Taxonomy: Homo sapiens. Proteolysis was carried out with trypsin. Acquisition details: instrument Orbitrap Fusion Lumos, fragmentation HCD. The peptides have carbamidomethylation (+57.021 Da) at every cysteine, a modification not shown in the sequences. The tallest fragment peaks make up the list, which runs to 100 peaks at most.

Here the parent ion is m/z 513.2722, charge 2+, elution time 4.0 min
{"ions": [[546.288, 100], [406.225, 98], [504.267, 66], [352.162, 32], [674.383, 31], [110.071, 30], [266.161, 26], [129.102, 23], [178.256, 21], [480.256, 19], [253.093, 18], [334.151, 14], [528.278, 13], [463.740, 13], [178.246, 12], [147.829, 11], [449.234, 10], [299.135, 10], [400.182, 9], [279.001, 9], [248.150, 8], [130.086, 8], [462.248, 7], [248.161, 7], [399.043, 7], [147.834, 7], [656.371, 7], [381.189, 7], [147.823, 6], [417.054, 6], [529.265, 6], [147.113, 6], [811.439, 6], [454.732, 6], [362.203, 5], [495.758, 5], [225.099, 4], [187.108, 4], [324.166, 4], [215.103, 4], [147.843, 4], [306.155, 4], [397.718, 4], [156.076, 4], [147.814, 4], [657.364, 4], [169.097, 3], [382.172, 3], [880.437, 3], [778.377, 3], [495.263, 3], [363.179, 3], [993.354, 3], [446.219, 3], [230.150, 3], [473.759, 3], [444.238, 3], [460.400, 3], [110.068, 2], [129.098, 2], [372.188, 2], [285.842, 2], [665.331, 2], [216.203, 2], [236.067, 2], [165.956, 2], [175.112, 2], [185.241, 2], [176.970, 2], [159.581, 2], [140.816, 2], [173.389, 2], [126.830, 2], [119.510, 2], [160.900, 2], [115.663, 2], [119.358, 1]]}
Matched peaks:
147.11 → y(1)
248.16 → y(2)
362.20 → y(3)
449.23 → y(4)
546.29 → y(5)
674.38 → y(6)
811.44 → y(7)
406.23 → y(7)^2+
463.74 → y(8)^2+
215.10 → b(2)
352.16 → b(3)
480.26 → b(4)
778.38 → b(7)
129.10 → y(1)-H2O
130.09 → y(1)-NH3
230.15 → y(2)-H2O
528.28 → y(5)-H2O
529.27 → y(5)-NH3
656.37 → y(6)-H2O
454.73 → y(8)-H2O^2+
334.15 → b(3)-H2O
462.25 → b(4)-H2O
187.11 → a(2)
324.17 → a(3)
504.27 → p-H2O^2+
225.10 → int(DH-CO)
253.09 → int(DH)
266.16 → int(HK)
299.14 → int(PSN)
381.19 → int(DHK)
400.18 → int(PSNT)
110.07 → imm. H
Putative IDs:
1) VDHKPSNTK | 99%
Modified residues: none | Calculated mass: 1024.5302 Da | Precursor error: -0.3 ppm | Share of listed intensity explained: 76% | Backbone bonds with an ion: 8 of 8 | Neutral mass: 1024.530 Da | Residues whose order the peaks leave open: none